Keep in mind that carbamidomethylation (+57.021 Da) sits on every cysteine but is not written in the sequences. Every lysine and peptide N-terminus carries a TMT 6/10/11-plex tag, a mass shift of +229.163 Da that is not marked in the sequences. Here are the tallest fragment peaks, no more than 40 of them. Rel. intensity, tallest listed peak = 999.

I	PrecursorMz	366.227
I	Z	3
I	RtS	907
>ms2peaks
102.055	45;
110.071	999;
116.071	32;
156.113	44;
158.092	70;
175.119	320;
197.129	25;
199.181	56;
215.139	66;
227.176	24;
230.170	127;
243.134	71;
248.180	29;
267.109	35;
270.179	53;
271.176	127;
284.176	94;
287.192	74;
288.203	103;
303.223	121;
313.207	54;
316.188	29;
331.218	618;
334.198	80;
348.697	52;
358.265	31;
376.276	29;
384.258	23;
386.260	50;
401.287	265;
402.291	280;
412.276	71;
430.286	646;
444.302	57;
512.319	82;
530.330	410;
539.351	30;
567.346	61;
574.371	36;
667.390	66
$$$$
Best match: TVHELIR, 0.99
Modifications: only the fixed ones | Molecular formula: C46[13C]4H86N13[15N]O13 | Matched intensity: 90% | Cleavages seen: 6 of 6 | Neutral mass: 1095.659 Da | Order not fixed by the main ion series: none
Interpreted peaks:
102.055	imm E
110.071	imm H
158.092	y_1-NH3
175.119	y_1
199.181	int. LI-CO
215.139	int. EL-CO
227.176	int. LI
230.170	tag ion
243.134	int. EL
267.109	int. HE
271.176	y_2-NH3
284.176	b_3++
288.203	y_2
303.223	a_1
331.218	b_1
334.198	y_5++
348.697	b_4++
384.258	y_3-NH3
401.287	y_3
402.291	a_2
412.276	b_2-H2O
430.286	b_2
512.319	y_4-H2O
530.330	y_4
539.351	a_3
567.346	b_3
667.390	y_5

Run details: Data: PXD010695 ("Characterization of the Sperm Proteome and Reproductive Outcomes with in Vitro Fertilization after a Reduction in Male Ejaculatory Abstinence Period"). Biological source: Homo sapiens. Experimental condition: material: sperm from semen; clinical group: normal. Proteolytic enzyme: trypsin. Tandem mass spectra were obtained on Orbitrap Fusion by means of HCD fragmentation.